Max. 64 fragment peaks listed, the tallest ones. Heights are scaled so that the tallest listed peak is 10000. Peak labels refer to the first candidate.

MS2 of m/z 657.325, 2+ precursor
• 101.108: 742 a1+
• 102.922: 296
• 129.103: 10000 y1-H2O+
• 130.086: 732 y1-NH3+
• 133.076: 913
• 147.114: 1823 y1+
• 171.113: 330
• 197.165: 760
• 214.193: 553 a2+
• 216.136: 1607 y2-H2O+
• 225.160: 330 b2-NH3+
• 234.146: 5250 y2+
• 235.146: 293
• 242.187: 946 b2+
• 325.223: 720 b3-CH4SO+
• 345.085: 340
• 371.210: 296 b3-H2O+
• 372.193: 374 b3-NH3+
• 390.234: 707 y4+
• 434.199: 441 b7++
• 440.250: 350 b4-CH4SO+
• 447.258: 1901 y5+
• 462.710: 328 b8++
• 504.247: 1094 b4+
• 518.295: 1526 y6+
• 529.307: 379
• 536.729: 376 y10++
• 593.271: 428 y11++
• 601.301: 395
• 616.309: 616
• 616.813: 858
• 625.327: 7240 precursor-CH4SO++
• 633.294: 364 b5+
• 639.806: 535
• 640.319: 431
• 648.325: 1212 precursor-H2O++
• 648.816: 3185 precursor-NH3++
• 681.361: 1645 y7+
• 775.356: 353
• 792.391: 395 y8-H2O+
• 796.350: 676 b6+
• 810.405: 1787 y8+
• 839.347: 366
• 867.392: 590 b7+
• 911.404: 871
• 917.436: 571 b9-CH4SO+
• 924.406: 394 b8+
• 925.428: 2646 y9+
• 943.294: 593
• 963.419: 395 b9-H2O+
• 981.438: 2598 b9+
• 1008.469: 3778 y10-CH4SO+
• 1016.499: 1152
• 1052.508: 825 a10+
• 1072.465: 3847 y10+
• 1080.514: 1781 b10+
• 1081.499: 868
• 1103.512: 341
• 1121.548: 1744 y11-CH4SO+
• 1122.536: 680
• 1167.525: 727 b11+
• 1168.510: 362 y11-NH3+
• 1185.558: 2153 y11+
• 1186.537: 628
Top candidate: KIM(ox)DEYAGGVSK
Chance of being right: 0.99
Mods: oxidation on M3 | Share of listed intensity explained: 85% | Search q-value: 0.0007 | Neutral mass: 1312.635 Da | Residues the ladder does not order: none

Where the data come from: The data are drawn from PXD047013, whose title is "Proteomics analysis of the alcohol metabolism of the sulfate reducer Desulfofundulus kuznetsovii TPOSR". Organism: Desulfofundulus sp. TPOSR. The digest was prepared with trypsin. Spectra were recorded on Orbitrap Exploris 480 using HCD fragmentation.